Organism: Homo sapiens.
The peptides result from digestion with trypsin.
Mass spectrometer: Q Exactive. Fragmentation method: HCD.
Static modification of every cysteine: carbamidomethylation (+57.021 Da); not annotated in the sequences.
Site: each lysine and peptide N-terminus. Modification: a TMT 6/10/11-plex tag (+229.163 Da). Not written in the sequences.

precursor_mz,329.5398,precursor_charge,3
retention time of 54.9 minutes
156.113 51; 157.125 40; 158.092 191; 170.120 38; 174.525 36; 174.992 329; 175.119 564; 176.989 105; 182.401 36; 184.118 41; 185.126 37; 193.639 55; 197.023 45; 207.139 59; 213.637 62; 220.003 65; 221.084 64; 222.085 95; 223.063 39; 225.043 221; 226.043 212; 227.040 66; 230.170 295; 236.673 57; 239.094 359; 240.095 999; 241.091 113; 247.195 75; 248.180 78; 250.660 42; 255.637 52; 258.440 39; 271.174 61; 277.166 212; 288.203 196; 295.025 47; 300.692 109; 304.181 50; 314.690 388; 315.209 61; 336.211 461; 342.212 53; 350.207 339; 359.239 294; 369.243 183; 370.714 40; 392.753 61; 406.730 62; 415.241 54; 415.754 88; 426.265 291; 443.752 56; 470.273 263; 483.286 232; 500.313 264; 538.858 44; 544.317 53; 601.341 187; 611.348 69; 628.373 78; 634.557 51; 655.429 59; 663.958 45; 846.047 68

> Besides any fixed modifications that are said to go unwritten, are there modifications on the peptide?
Negative.

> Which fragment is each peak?
175.119 y_1 +R; 288.203 y_2 +L; 359.239 y_3 +A; 544.317 y_5 +GQ; 601.341 y_6 +G; 193.639 b_1(2+) +R; 500.313 b_3 +GG; 250.660 b_3(2+); 628.373 b_4 +Q; 314.690 b_4(2+); 350.207 b_5(2+) +A; 158.092 y_1-NH3; 271.174 y_2-NH3; 342.212 y_3-NH3; 470.273 y_4-NH3; 426.265 b_2-NH3; 213.637 b_2-NH3(2+); 483.286 b_3-NH3; 611.348 b_4-NH3; 230.170 tag ion

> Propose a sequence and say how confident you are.
RGGQALR
Match probability: 99%
Alternative assignments: -

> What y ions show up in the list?
y1, y2, y3, y5 and y6.

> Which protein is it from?
Probable phosphoglycerate mutase 4 (PGAM4, Q8N0Y7), residues 40 to 46; the same sequence is also encoded elsewhere (other genes: 1).

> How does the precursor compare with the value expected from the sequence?
Error in ppm: -0.8 (calculated m/z 329.5401).

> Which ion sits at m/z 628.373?
Ion b_4 is the peak at m/z 628.373: the first 4 residues (RGGQ), charge 1+.